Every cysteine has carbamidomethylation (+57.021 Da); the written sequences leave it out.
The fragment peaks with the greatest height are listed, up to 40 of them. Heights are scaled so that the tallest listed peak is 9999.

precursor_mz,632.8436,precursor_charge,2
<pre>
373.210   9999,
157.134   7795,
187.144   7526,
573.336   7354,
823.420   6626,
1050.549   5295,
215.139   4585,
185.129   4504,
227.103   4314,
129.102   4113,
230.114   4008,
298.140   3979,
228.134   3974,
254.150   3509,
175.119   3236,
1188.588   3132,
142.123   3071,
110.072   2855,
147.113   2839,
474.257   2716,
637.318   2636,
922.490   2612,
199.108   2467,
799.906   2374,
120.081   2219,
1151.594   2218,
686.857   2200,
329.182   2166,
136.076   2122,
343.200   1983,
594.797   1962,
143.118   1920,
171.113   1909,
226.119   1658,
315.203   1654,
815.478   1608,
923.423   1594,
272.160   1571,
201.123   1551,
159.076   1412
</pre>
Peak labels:
m/z 129.10: y1-H2O
m/z 136.08: Imm-Y
m/z 143.12: internal AV-CO
m/z 147.11: y1
m/z 159.08: internal TG
m/z 171.11: internal AV
m/z 187.14: a2
m/z 199.11: internal TP
m/z 215.14: b2
m/z 227.10: internal PE
m/z 228.13: internal GAV
m/z 230.11: internal TGA
m/z 254.15: b3-H2O
m/z 272.16: b3
m/z 315.20: a4
m/z 329.18: internal TGAV
m/z 343.20: b4
m/z 373.21: y3
m/z 474.26: y4
m/z 637.32: y5
m/z 823.42: y7
m/z 922.49: y8
m/z 1050.55: y10
m/z 1151.59: y11
Suggested sequence: ITGAVSVYTPEK, almost certain, 99%
Molecular formula: C57H93N13O19
Theoretical neutral mass: 1263.6711 Da
Matched intensity: 62%

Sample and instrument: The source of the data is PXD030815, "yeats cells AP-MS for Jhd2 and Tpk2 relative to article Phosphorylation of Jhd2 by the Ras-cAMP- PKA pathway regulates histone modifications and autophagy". The specimen is from Saccharomyces cerevisiae. Conditions of this sample: material: affinity-purified protein complexes from cell lysate; medium: YPD rich medium; time: grown to OD600 1.0; extract: anti-FLAG or IgG bead affinity purification, on-bead trypsin digest. The digestion used trypsin. Run on Q Exactive HF, fragmented with HCD.